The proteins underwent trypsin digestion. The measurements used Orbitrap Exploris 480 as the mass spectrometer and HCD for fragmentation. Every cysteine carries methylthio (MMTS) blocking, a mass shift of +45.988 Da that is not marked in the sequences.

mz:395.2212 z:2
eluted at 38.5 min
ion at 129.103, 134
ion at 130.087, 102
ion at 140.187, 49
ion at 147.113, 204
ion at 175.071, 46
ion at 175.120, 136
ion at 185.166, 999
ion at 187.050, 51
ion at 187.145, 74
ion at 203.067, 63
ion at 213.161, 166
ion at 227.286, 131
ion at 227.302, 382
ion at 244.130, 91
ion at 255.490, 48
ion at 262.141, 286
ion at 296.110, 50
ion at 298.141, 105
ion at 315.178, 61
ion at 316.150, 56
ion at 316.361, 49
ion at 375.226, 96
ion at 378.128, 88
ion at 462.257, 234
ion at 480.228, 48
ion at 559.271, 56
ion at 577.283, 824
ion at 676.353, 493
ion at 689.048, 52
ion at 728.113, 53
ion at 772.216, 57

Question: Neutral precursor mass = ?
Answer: The value is 788.428 Da, the product of (m/z − 1.00728) and 2.

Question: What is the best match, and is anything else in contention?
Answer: LVDSLDK, 99%

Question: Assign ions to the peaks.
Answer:
  129.103 y1-H2O
  130.087 y1-NH3
  147.113 y1
  175.071 int. DS-CO
  185.166 a2
  203.067 int. DS
  213.161 b2
  244.130 y2-H2O
  262.141 y2
  298.141 int. DSL-H2O
  316.150 int. DSL
  375.226 y3
  462.257 y4
  559.271 y5-H2O
  577.283 y5
  676.353 y6

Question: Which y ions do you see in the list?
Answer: y1, y2, y3, y4, y5 and y6.